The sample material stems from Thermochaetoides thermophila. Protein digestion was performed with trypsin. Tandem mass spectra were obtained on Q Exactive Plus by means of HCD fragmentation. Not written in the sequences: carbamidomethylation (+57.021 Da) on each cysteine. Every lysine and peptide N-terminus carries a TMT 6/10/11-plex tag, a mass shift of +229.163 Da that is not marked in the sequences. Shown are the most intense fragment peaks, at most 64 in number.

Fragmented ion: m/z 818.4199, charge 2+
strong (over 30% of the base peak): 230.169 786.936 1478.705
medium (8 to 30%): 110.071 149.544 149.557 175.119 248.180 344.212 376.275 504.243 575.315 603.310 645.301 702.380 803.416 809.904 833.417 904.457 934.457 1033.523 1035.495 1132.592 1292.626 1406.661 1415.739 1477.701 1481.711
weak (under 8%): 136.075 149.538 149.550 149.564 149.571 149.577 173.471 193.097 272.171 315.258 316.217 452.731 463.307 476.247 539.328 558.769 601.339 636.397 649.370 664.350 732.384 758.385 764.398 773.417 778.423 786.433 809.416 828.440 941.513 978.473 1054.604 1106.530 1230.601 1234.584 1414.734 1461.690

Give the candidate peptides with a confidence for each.
1. NCVVMAMAQQVR, probability 99%

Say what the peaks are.
y(1) 175.119
cleaved tag 230.169
a(1) 316.217
b(1) 344.212
a(2) 476.247
b(2) 504.243
a(3) 575.315
y(5) 601.339
b(3) 603.310
b(4) 702.380
y(6) 732.384
y(7) 803.416
p-H2O++ 809.416
p-NH3++ 809.904
b(5) 833.417
b(6) 904.457
y(8) 934.457
y(9) 1033.523
b(7) 1035.495
b(8) 1106.530
y(10) 1132.592
b(9) 1234.584
y(11) 1292.626

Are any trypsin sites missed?
Zero.